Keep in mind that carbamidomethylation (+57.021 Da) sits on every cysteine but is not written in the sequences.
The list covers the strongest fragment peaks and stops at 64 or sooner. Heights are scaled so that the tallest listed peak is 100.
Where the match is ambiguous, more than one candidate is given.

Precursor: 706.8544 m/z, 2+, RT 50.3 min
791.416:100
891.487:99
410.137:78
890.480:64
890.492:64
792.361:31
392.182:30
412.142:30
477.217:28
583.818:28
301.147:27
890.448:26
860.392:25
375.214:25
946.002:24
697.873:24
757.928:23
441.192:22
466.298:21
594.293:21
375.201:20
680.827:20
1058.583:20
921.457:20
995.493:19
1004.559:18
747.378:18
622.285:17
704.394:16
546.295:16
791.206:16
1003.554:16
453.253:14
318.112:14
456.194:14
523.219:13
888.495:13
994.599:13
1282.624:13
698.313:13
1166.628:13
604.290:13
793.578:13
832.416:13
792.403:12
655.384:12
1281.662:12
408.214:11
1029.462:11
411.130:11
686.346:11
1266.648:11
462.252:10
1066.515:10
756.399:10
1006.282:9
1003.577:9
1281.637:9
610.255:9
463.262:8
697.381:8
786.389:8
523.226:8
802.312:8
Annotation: 392.182 (int(DYI)), 410.137 (b3), 462.252 (y4), 523.219 (b4), 583.818 (y10++), 594.293 (a5), 604.290 (b5-H2O), 622.285 (b5), 704.394 (y6), 791.416 (y7), 890.480 (y8), 1003.577 (y9), 1166.628 (y10), 1281.662 (y11)
First choice: MDYIVSELSLDK
Confidence: confident
Precursor error: +2.7 ppm | Bond coverage: 7 of 11 | From protein: Vitamin B12 import ATP-binding protein BtuD (NEF87_002720, A0ABY6HSE9) | Residues whose order the peaks leave open: E7-L8, S9-K12

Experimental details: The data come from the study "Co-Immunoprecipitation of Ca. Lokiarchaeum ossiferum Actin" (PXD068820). The origin of the sample is Candidatus Lokiarchaeum ossiferum. Recorded for this sample: material: formaldehyde-crosslinked cell lysate; treatment: anti-Lokiactin antibody pull-down; extract: immunoprecipitation, on-bead digest. The proteins underwent trypsin digestion. Instrument: timsTOF HT.